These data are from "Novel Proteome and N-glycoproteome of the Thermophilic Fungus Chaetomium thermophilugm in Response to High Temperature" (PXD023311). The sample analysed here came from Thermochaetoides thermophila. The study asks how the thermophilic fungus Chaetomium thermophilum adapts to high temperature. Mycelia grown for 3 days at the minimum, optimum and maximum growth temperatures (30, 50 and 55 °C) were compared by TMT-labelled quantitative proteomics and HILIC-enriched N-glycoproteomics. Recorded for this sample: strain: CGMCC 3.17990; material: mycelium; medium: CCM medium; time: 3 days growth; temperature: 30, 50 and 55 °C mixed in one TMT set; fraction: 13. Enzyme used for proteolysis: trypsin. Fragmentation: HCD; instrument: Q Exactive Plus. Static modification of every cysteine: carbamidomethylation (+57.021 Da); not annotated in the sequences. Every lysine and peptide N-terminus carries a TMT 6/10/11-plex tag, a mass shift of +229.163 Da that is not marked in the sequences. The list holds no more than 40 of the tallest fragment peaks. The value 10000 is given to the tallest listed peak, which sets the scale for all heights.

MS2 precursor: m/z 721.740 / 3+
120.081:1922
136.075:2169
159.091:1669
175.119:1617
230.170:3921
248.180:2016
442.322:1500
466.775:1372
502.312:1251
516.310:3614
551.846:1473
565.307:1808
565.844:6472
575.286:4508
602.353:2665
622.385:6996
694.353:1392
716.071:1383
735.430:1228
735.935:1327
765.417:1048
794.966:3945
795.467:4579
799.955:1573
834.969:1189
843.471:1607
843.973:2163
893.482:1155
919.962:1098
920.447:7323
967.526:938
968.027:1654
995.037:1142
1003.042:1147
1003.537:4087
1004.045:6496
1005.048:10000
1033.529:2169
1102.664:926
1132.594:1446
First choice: TEDKVVLPEESVFGR
Assignment confidence: 99%
PTMs: only the fixed ones
Calculated monoisotopic mass: 2162.1989 Da
Matched intensity: 58%
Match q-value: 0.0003
Source protein: Lysine decarboxylase-like protein (CTHT_0028220, G0S7I1)
Position in protein: 104-118
Organism: Chaetomium thermophilum
Fragment assignments:
y8 920.45
b7 2+ 622.39
b6 2+ 565.84
y12 2+ isotope 795.47
b3 575.29
y12 2+ 794.97
tag ion 230.17
b5 2+ 516.31
y9 1033.53
y13-NH3 2+ 843.97
immonium F 120.08
y5 565.31
y1 175.12
b11 2+ 843.47
b10 2+ 799.96
y10 1132.59
y6 694.35
b4 2+ 466.78
b9 2+ isotope 735.94
b9 2+ 735.43